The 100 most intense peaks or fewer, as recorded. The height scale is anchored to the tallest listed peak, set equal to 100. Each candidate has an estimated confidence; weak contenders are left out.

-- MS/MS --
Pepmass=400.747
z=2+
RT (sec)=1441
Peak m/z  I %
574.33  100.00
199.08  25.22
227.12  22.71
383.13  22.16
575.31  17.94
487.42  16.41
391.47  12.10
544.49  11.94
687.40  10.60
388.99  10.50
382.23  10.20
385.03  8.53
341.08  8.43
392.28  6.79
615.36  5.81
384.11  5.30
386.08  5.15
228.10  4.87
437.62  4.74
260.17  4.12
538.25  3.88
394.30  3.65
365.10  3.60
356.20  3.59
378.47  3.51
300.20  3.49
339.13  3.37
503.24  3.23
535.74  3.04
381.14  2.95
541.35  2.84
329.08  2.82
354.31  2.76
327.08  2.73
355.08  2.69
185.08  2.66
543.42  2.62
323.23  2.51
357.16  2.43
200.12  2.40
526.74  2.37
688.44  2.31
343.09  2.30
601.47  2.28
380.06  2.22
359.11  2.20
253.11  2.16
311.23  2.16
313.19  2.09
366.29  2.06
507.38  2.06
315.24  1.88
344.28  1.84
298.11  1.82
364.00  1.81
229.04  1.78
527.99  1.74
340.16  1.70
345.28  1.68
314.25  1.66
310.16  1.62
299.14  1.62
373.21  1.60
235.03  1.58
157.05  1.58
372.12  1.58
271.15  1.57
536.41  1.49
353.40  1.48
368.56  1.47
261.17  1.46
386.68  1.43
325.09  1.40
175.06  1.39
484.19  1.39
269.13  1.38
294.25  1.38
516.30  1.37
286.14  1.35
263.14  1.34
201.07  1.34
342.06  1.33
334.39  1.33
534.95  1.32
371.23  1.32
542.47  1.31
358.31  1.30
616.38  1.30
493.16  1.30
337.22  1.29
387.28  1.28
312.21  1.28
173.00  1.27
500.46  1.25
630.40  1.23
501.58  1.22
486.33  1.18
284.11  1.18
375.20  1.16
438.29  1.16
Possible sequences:
1. ILANELK: 95%
Elemental formula: C36H65N9O11
Calculated monoisotopic mass: 799.4804 Da
Explained intensity: 41%
Backbone bonds with an ion: 4 of 6
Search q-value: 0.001
Measured neutral mass: 799.479 Da
Assignments: 199.08 a2, 227.12 b2, 260.17 y2, 394.30 b4-H2O, 503.24 y4, 541.35 b5, 542.47 b5 isotope, 574.33 y5, 575.31 y5 isotope, 687.40 y6, 688.44 y6 isotope

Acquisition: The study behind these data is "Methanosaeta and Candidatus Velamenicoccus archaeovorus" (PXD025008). Recorded for this sample: run type: fraction series; organism: Methanosaeta and Candidatus Velamenicoccus archaeovorus (enrichment culture); material: cells; medium: methanogenic medium with limonene as carbon source; fraction: gel slice 01. Proteins were cut into peptides with trypsin. For these measurements the instrument was LTQ Orbitrap Velos and fragmentation was done by CID. MS2 resolution: low (0.5 m/z tolerance).